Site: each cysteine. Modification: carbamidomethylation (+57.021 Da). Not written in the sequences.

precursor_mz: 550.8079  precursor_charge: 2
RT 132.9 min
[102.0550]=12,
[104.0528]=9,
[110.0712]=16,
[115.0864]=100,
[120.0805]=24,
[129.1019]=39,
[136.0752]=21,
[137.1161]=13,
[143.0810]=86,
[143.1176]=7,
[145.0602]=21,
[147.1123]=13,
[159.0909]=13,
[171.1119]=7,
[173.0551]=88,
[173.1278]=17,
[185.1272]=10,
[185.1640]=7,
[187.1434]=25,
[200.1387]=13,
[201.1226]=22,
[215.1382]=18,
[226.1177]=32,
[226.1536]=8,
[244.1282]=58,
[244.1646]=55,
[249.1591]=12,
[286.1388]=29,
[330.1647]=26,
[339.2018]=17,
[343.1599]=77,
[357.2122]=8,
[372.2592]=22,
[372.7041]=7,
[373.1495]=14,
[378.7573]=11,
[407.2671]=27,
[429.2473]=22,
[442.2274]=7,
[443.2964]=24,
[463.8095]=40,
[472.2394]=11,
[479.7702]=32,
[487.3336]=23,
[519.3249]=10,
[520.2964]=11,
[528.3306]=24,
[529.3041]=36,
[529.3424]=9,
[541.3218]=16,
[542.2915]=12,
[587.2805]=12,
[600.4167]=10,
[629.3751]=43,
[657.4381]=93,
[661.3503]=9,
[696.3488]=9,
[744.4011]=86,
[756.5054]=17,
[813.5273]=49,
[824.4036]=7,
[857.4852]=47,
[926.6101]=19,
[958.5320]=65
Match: (+43.01)-VTLDWAKPK - 99%
Theoretical neutral mass: 1099.6026 Da
Share of listed intensity explained: 52%
Bond coverage: 8 of 8
Protein's organism: Homo sapiens
Measured neutral mass: 1099.601 Da
Residues the ladder does not order: none
Peak annotations: a1 at 115.0864 | y1-18 at 129.1019 | b1 at 143.0810 | y1 at 147.1123 | Imm-W at 159.0909 | int(TL-28) at 187.1434 | int(AK) at 200.1387 | int(TL) at 215.1382 | b2-18 at 226.1177 | y2-18 at 226.1536 | b2 at 244.1282 | y2 at 244.1646 | int(TLD) at 330.1647 | b3-18 at 339.2018 | b3 at 357.2122 | y3 at 372.2592 | y6(2+) at 372.7041 | int(DWA) at 373.1495 | y7(2+) at 429.2473 | y4 at 443.2964 | b4 at 472.2394 | y8(2+) at 479.7702 | precursor-17(2+) at 542.2915 | y5 at 629.3751 | y6 at 744.4011 | y7 at 857.4852 | y8 at 958.5320

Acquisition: Taxonomy: Homo sapiens. Sample details: material: cells; strain: 143B.TK- and its rho0 derivative (mixed); method: SILAC labelling, Q Exactive; silac mix: rho0 cells versus parental 143B.TK- cells; fraction: pH 11. Enzymatic digestion was performed using trypsin. Fragmentation was done with HCD.